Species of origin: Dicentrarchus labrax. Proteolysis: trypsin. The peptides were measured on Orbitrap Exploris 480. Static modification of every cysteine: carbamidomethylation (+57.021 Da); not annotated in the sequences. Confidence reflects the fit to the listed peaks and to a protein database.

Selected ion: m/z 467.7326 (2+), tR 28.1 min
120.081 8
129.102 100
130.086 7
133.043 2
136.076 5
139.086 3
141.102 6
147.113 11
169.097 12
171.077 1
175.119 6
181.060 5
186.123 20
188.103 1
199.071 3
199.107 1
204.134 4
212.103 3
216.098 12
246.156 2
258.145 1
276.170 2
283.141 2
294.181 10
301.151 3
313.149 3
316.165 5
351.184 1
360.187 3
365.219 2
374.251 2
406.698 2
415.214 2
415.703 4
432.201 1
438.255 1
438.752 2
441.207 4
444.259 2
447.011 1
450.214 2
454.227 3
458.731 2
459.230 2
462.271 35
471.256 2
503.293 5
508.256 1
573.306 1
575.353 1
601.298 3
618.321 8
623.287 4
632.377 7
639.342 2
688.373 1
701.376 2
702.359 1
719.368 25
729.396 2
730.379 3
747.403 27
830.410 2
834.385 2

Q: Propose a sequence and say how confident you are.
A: SQTDEKAR
Reliability: near certain

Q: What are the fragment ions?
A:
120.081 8 unknown
129.102 100 unknown
130.086 7 unknown
133.043 2 unknown
136.076 5 unknown
139.086 3 unknown
141.102 6 unknown
147.113 11 unknown
169.097 12 unknown
171.077 1 unknown
175.119 6 y1
181.060 5 unknown
186.123 20 unknown
188.103 1 a2
199.071 3 b2-17
199.107 1 unknown
204.134 4 unknown
212.103 3 unknown
216.098 12 b2
246.156 2 y2
258.145 1 unknown
276.170 2 unknown
283.141 2 unknown
294.181 10 unknown
301.151 3 y5-17^2+
313.149 3 unknown
316.165 5 unknown
351.184 1 y6-18^2+
360.187 3 y6^2+
365.219 2 unknown
374.251 2 y3
406.698 2 unknown
415.214 2 y7-18^2+
415.703 4 y7-17^2+
432.201 1 unknown
438.255 1 unknown
438.752 2 unknown
441.207 4 unknown
444.259 2 unknown
447.011 1 unknown
450.214 2 unknown
454.227 3 unknown
458.731 2 precursor-18^2+
459.230 2 precursor-18^2+ 13C
462.271 35 unknown
471.256 2 unknown
503.293 5 y4
508.256 1 unknown
573.306 1 unknown
575.353 1 unknown
601.298 3 y5-17
618.321 8 y5
623.287 4 unknown
632.377 7 unknown
639.342 2 unknown
688.373 1 unknown
701.376 2 unknown
702.359 1 unknown
719.368 25 y6
729.396 2 unknown
730.379 3 unknown
747.403 27 unknown
830.410 2 unknown
834.385 2 unknown